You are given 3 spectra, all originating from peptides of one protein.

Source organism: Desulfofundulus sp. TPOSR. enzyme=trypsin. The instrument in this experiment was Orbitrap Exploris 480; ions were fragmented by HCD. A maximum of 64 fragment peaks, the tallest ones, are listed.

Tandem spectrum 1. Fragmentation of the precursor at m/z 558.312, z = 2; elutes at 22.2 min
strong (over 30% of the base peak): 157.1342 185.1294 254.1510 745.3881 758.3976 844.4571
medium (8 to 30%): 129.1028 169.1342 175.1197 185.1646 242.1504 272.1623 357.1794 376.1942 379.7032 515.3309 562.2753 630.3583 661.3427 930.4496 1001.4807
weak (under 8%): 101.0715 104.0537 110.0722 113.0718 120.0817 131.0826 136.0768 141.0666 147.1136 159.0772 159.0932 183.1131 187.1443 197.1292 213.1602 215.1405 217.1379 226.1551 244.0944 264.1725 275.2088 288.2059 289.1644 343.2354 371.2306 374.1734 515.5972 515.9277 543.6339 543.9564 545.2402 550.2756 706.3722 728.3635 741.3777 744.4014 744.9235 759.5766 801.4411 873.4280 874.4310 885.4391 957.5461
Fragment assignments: 175.1197 [y1 +R] | 288.2059 [y2 +L] | 515.3309 [y4 +QV] | 630.3583 [y5 +D] | 745.3881 [y6 +N[+0.9840]] | 844.4571 [y7 +V] | 957.5461 [y8 +L] | 159.0772 [b2 +GT] | 272.1623 [b3 +L] | 371.2306 [b4 +V] | 728.3635 [y6-17] | 141.0666 [b2-18] | 254.1510 [b3-18] | 131.0826 [a2] | 343.2354 [a4] | 101.0715 [Imm-Q]
ID: GTLVN[+0.9840]DQVLR
Confidence: 0.99
Close rivals: n/a

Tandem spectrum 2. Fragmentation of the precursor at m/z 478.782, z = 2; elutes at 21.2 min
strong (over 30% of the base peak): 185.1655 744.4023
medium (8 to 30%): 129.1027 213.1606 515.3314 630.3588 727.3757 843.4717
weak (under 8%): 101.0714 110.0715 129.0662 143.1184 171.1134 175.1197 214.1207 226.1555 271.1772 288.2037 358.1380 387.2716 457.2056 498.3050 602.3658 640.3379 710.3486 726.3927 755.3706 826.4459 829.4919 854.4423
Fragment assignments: 175.1197 [y1 +R] | 288.2037 [y2 +L] | 387.2716 [y3 +V] | 515.3314 [y4 +Q] | 630.3588 [y5 +D] | 744.4023 [y6 +N] | 843.4717 [y7 +V] | 213.1606 [b2 +LV] | 271.1772 [y2-17] | 498.3050 [y4-17] | 726.3927 [y6-18] | 727.3757 [y6-17] | 826.4459 [y7-17] | 185.1655 [a2] | 214.1207 [internal VN] | 358.1380 [internal NDQ] | 457.2056 [internal VNDQ] | 101.0714 [Imm-Q]
ID: LVNDQVLR
Confidence: 0.99
Close rivals: n/a

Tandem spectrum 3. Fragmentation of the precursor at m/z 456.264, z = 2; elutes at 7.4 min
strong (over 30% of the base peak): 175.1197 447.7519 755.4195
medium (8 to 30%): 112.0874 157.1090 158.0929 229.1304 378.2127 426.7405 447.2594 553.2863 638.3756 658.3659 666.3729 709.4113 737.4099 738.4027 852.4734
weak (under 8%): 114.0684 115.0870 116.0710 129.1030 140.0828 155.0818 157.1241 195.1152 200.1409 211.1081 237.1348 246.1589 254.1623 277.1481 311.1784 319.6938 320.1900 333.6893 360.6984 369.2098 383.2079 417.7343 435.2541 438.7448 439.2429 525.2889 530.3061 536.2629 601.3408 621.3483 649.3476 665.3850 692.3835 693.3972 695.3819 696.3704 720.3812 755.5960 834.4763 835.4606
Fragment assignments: 175.1197 [y1 +R] | 246.1589 [y2 +A] | 530.3061 [y5 +GNI] | 601.3408 [y6 +A] | 658.3659 [y7 +G] | 755.4195 [y8 +P] | 378.2127 [y8(2+)] | 254.1623 [b2 +RP] | 439.2429 [b5 +GAG] | 553.2863 [b6 +N] | 277.1481 [b6(2+)] | 666.3729 [b7 +I] | 333.6893 [b7(2+)] | 737.4099 [b8 +A] | 369.2098 [b8(2+)] | 157.1090 [y1-18] | 158.0929 [y1-17] | 229.1304 [y2-17] | 237.1348 [b2-17] | 536.2629 [b6-17] | 649.3476 [b7-17] | 720.3812 [b8-17] | 360.6984 [b8-17(2+)] | 525.2889 [a6] | 638.3756 [a7] | 709.4113 [a8] | 447.2594 [p-18(2+)] | 447.7519 [p-17(2+)] | 155.0818 [internal PG] | 112.0874 [Imm-R-17]
ID: RPGAGNIAR
Confidence: 0.99
Close rivals: n/a

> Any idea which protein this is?
Nicotinate-nucleotide--dimethylbenzimidazole phosphoribosyltransferase (cobT, A0A1M6EZJ1, Desulfofundulus thermosubterraneus).

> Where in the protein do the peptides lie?
RPGAGNIAR (130-138), GTLVNDQVLR (201-210), LVNDQVLR (203-210).

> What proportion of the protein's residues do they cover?
The peptides include 19 of the 355 residues of the protein (5%).